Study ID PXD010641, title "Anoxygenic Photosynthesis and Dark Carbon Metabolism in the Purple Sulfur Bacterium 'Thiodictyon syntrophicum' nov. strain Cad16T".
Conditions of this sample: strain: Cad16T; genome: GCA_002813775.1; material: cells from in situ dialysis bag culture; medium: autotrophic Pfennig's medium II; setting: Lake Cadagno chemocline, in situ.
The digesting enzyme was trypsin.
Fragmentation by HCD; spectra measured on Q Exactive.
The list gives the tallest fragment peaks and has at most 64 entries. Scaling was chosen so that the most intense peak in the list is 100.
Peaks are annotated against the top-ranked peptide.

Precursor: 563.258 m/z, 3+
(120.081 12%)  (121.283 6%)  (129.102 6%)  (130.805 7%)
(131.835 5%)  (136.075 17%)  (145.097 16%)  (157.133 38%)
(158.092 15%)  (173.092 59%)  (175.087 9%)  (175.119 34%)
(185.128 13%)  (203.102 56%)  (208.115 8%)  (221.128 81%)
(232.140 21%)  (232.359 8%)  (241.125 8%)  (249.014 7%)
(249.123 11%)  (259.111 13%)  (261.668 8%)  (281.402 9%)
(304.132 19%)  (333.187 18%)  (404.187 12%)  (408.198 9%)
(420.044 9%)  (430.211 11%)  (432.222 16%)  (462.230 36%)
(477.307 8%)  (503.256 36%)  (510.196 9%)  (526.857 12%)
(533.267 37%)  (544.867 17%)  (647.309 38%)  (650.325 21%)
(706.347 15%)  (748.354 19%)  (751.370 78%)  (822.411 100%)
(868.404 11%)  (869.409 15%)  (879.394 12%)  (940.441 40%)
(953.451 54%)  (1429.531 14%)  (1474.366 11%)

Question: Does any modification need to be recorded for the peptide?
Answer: No modification to report.

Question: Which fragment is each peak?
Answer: y1 (175.119), y3 (333.187), y4 (462.230), y5 (533.267), y6 (647.309), y7 (748.354), y8 (879.394), b2 (249.123), y1-NH3 (158.092), a2 (221.128), immonium F (120.081)

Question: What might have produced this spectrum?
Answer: TFTTQETMTNAESAR
Certainty: firm
Probably mixed in: TAMATFAAEGR, 2+, precursor 563.27. Ions: b2 (173.092), y2 (232.140), b3 (304.132), y4 (432.222), y5 (503.256), y6 (650.325), y7 (751.370), y8 (822.411), y9 (953.451)